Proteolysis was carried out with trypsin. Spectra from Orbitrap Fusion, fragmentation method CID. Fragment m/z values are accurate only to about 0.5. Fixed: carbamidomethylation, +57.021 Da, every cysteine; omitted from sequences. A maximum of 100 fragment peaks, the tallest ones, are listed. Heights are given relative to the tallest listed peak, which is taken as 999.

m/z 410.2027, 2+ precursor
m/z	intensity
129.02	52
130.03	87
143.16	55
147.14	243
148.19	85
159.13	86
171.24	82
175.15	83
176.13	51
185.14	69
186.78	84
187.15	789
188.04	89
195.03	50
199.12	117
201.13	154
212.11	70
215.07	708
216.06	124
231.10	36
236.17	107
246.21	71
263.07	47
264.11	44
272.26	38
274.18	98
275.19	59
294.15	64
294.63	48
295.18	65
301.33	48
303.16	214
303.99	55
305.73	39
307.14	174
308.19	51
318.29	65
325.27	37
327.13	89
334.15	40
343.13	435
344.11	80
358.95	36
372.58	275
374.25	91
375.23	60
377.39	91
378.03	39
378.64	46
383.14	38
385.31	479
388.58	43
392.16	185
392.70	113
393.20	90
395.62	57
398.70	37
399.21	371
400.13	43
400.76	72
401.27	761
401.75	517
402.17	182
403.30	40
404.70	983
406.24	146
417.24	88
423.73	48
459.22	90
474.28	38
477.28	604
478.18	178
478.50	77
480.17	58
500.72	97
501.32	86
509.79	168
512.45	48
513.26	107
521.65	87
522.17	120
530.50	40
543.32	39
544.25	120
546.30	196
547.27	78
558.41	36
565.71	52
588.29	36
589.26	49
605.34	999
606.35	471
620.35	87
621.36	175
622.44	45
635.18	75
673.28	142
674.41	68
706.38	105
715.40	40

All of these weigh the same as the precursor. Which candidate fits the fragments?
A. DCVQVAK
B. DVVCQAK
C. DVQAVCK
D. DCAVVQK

Result: C, DVQAVCK. The matched b and y ions number 5 for A, 6 for B, 10 for C and 6 for D.

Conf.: 95%
Fragment annotation: 147.14 = y1; 187.15 = a2; 215.07 = b2; 303.16 = y5++; 307.14 = y2; 343.13 = b3; 401.27 = prec-H2O++; 406.24 = y3; 477.28 = y4; 478.18 = y4 13C; 513.26 = b5; 588.29 = y5-NH3; 605.34 = y5; 606.35 = y5 13C; 673.28 = b6; 674.41 = b6 13C